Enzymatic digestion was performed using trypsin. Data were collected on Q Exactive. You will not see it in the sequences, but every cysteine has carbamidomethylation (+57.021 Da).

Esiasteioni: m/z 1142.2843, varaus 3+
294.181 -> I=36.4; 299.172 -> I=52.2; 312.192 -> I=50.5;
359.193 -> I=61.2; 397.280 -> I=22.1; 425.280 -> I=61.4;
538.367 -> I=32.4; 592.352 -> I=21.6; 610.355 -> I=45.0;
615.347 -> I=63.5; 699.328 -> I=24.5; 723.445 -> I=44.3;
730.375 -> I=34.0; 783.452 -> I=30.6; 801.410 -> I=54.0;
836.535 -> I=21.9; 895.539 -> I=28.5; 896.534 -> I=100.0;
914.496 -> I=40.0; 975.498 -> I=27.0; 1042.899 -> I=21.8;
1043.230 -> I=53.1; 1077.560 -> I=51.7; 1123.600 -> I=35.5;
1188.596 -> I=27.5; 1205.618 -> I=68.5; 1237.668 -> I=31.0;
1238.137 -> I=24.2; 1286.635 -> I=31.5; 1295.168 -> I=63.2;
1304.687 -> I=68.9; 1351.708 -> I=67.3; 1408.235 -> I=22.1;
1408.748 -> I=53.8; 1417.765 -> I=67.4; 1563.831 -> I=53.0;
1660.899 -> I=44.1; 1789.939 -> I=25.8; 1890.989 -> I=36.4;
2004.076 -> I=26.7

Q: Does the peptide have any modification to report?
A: No, none.

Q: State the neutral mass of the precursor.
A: Computed: 3423.831 Da. Method: (m/z − 1.00728) × 3.

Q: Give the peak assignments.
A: 359.19 (y3+ +PDK) | 615.35 (y5+ +QK) | 730.38 (y6+ +D) | 801.41 (y7+ +A) | 914.50 (y8+ +I) | 1077.56 (y9+ +Y) | 1205.62 (y10+ +Q) | 1304.69 (y11+ +V) | 1417.77 (y12+ +I) | 1660.90 (y15+ +GSV) | 1789.94 (y16+ +E) | 1890.99 (y17+ +T) | 2004.08 (y18+ +L) | 1123.60 (y20++ +EI) | 1295.17 (y23++ +DNN) | 1351.71 (y24++ +L) | 1408.24 (y25++ +L) | 1563.83 (y28++ +PTL) | 1042.90 (y28+++) | 299.17 (b3+ +GQI) | 610.36 (b6+ +PTL) | 723.45 (b7+ +L) | 836.54 (b8+ +L) | 1188.60 (y10-NH3+) | 592.35 (b6-H2O+) | 294.18 (int IPT-H2O) | 312.19 (int IPT) | 425.28 (int IPTL) | 538.37 (int PTLLL) | 1043.23 (y28+++ isotope) | 1408.75 (y25++ isotope)

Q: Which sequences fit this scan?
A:
1. GQIPTLLLDNNEILTEGSVIVQYIADQKPDK 99%